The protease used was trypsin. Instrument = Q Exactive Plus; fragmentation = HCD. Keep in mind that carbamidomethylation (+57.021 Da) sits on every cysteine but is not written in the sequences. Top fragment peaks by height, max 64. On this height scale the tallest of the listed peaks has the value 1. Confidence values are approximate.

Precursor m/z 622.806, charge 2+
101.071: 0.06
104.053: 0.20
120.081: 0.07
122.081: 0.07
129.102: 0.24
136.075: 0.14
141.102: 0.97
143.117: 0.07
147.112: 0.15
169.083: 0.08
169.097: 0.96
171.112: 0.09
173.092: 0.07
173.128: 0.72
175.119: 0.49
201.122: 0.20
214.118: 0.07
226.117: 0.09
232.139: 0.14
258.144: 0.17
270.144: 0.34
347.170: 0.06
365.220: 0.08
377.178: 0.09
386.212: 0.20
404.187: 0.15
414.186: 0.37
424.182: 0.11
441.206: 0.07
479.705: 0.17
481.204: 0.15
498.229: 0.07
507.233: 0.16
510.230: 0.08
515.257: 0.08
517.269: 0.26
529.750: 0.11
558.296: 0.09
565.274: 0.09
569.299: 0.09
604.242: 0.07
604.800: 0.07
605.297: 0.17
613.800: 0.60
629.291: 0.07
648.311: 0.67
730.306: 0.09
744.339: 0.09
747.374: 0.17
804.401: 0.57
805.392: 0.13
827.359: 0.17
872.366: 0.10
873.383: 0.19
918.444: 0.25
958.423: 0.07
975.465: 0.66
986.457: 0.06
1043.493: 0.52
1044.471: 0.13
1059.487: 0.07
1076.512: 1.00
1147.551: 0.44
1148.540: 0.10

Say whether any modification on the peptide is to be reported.
No, there is none to report.

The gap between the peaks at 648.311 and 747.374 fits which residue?
The separation is 99.063, consistent with valine (V) at residue mass 99.068.

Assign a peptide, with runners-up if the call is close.
PATGNGVMLNDR (confidence 0.99)

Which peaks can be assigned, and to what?
104.053  imm(M)
141.102  a2
169.097  b2
173.092  int(AT)
175.119  y1
270.144  b3
404.187  y3
424.182  b5-NH3
441.206  b5
481.204  b6-NH3
498.229  b6
517.269  y4
529.750  y10-H2O 2+
565.274  y11-H2O 2+
613.800  precursor-H2O 2+
648.311  y5
747.374  y6
804.401  y7
918.444  y8
975.465  y9
1059.487  y10-NH3
1076.512  y10
1147.551  y11

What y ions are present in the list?
y1, y3, y4, y5, y6, y7, y8, y9, y10 and y11.

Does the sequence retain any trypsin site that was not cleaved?
There are none.

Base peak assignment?
The peak at m/z 1076.512 belongs to y10, i.e. the last 10 residues (TGNGVMLNDR), charge 1+.

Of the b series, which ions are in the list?
b2, b3, b5 and b6.